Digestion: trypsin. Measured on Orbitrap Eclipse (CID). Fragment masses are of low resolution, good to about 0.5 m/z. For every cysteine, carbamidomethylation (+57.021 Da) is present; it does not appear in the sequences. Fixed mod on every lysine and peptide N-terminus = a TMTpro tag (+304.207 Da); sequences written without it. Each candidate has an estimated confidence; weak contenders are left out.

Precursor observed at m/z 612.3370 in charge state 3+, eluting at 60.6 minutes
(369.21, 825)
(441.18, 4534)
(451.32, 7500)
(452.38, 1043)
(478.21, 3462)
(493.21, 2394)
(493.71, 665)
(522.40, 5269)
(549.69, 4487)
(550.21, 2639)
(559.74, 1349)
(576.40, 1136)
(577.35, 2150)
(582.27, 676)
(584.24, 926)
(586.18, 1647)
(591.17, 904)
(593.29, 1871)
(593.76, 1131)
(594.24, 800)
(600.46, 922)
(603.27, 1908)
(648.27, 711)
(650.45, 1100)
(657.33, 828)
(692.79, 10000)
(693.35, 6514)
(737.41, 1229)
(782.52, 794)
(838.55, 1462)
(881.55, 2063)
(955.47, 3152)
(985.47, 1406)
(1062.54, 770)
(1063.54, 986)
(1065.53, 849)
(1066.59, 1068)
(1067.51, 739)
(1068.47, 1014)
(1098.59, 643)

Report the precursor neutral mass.
M = (m/z − 1.00728) × 3 = 1833.989 Da.

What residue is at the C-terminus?
Lysine (K)

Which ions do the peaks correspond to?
[(369.21, "y4²⁺"), (451.32, "y1"), (452.38, "y1 13C"), (493.21, "b6²⁺"), (522.40, "y2"), (549.69, "b7²⁺"), (576.40, "y8-H2O²⁺"), (593.29, "b8²⁺"), (650.45, "y3"), (657.33, "b9²⁺"), (692.79, "b10²⁺"), (737.41, "y4"), (985.47, "b6"), (1098.59, "b7")]

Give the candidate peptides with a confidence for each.
SCNTAFISQAK
Match confidence: firm